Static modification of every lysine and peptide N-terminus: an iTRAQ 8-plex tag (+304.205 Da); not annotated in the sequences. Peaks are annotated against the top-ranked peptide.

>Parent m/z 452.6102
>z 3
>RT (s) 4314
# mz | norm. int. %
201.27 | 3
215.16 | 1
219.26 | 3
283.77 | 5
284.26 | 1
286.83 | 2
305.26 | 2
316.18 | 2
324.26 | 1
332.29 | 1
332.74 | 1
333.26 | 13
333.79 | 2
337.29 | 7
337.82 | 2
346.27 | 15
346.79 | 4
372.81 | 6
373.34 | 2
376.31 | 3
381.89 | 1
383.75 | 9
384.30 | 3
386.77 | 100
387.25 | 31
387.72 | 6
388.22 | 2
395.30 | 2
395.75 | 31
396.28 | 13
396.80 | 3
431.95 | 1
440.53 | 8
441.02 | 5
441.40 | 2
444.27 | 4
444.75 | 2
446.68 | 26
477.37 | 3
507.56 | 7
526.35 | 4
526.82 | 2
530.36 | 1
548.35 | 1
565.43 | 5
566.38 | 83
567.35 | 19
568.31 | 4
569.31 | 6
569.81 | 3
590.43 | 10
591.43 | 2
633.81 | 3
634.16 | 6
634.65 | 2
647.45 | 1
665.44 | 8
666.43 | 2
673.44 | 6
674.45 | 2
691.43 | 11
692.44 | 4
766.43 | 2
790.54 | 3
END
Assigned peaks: 566.38 is y(2) | 665.44 is y(3) | 333.26 is y(3)^2+ | 383.75 is y(4)^2+ | 440.53 is y(5)^2+ | 376.31 is b(1) | 477.37 is b(2) | 590.43 is b(3) | 691.43 is b(4) | 346.27 is b(4)^2+ | 790.54 is b(5) | 395.75 is b(5)^2+ | 386.77 is b(5)-18^2+ | 446.68 is parent-18^3+ | 567.35 is y(2) M+1 | 591.43 is b(3) M+1 | 666.43 is y(3) M+1 | 692.44 is b(4) M+1
Candidate: ATLTVDK
How sure: 0.95
Next best: none in contention
PTMs: only the fixed ones; Chemical formula: C46[13C]14H106N14[15N]2O18; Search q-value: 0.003; Measured neutral mass: 1354.809 Da; Stretches of unproven order: D6-K7

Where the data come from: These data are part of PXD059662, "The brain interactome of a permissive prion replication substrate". Sampled organism(s): Mus musculus. The protease here was trypsin. For these measurements the instrument was Orbitrap Fusion and fragmentation was done by CID. Fragments were measured at unit resolution, so match them within 0.5 m/z.